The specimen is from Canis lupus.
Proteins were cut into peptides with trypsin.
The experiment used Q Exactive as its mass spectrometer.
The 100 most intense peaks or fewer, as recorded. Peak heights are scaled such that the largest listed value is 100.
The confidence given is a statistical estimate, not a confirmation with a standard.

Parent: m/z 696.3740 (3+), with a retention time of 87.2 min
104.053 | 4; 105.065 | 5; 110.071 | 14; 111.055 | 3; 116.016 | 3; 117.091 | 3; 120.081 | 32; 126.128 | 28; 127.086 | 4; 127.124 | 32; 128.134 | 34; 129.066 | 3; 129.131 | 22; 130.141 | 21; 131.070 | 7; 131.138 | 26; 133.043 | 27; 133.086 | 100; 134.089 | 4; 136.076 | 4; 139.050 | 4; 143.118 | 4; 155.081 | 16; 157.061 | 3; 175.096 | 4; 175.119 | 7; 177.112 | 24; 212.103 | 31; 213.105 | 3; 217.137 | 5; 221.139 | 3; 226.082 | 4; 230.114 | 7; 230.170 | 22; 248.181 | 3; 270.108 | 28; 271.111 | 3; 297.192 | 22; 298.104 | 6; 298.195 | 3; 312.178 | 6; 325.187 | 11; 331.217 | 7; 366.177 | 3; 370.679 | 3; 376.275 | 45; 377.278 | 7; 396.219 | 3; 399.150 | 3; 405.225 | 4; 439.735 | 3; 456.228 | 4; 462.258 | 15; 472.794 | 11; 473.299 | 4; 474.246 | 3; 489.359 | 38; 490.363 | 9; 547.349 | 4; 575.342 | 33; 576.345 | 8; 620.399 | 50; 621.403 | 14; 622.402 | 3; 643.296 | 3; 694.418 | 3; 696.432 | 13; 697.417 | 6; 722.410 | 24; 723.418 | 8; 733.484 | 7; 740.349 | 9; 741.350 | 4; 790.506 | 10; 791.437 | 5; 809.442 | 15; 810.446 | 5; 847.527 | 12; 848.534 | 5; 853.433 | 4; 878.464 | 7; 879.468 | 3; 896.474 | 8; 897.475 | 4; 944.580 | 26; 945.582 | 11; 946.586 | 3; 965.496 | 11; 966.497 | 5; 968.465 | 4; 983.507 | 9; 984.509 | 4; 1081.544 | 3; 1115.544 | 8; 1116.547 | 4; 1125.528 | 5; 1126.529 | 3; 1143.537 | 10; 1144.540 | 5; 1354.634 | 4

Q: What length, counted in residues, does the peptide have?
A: 15 residues in total.

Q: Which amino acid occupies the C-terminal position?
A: Residue: lysine (K).

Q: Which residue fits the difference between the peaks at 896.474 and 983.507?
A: Delta = 87.033; match: serine (S) (residue mass 87.032).

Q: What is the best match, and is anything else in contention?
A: (+229.16)-TMLFSSSC(+57.02)PGGIMLK(+229.16)
Confidence: confident, 99%

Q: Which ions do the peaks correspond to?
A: {"376.275": "y1", "489.359": "y2", "620.399": "y3", "733.484": "y4", "790.506": "y5", "847.527": "y6", "944.580": "y7", "472.794": "y7^2", "331.217": "b1", "462.258": "b2", "575.342": "b3", "722.410": "b4", "809.442": "b5", "896.474": "b6", "983.507": "b7", "1143.537": "b8", "1354.634": "b11", "791.437": "b5-H2O", "878.464": "b6-H2O", "965.496": "b7-H2O", "1125.528": "b8-H2O", "547.349": "a3", "694.418": "a4", "1115.544": "a8", "127.086": "int. PG-CO", "155.081": "int. PG", "212.103": "int. PGG", "325.187": "int. PGGI", "456.228": "int. PGGIM", "104.053": "immonium M", "120.081": "immonium F", "133.043": "immonium C(cam)", "230.170": "intact tag", "126.128": "reporter ion", "127.124": "reporter ion", "128.134": "reporter ion", "129.131": "reporter ion", "130.141": "reporter ion", "131.138": "reporter ion", "213.105": "int. PGG M+1", "377.278": "y1 M+1", "473.299": "y7^2 M+1", "490.363": "y2 M+1", "576.345": "b3 M+1", "621.403": "y3 M+1", "622.402": "y3 M+2", "723.418": "b4 M+1", "810.446": "b5 M+1", "848.534": "y6 M+1", "879.468": "b6-H2O M+1", "897.475": "b6 M+1", "945.582": "y7 M+1", "946.586": "y7 M+2", "966.497": "b7-H2O M+1", "984.509": "b7 M+1", "1116.547": "a8 M+1", "1126.529": "b8-H2O M+1", "1144.540": "b8 M+1"}